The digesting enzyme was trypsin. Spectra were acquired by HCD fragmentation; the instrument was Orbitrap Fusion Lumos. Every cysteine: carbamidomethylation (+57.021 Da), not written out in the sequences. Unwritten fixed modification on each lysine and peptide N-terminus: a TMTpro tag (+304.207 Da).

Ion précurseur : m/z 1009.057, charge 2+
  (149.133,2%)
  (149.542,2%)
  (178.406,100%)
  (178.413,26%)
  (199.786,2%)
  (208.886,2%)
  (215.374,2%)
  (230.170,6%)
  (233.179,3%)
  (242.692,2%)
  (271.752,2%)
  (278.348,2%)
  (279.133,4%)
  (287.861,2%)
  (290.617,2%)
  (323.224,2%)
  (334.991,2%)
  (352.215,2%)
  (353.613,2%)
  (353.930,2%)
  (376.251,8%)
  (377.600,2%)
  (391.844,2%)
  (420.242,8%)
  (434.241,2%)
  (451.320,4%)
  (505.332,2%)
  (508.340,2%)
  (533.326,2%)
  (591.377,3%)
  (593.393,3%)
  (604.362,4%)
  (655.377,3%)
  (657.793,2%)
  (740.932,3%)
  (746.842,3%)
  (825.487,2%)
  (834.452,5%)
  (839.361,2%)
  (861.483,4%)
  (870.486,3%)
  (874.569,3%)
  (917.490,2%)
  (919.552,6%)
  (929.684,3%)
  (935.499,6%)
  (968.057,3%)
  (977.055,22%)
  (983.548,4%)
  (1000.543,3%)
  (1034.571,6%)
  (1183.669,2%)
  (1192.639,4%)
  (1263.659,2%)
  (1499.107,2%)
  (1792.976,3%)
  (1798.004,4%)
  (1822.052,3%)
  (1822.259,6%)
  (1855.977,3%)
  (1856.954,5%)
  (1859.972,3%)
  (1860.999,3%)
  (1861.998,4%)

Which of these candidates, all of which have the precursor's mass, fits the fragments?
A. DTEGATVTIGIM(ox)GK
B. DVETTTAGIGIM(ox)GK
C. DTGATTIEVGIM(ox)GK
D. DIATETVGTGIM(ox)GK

D, sequence DIATETVGTGIM(ox)GK.

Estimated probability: 0.99
Peak annotations: 977.055 [parent-CH4SO²⁺]; 420.242 [b1]; 1034.571 [b7]; 935.499 [b6]; 919.552 [y7-CH4SO]; 834.452 [b5]; 983.548 [y7]; 451.320 [y1]; 1192.639 [b9]; 604.362 [b3]; 1000.543 [parent-NH3²⁺]; 655.377 [y3]; 591.377 [y3-CH4SO]; 917.490 [b6-H2O]; 1183.669 [y9]; 505.332 [a2]; 533.326 [b2]; 825.487 [y5]; 508.340 [y2]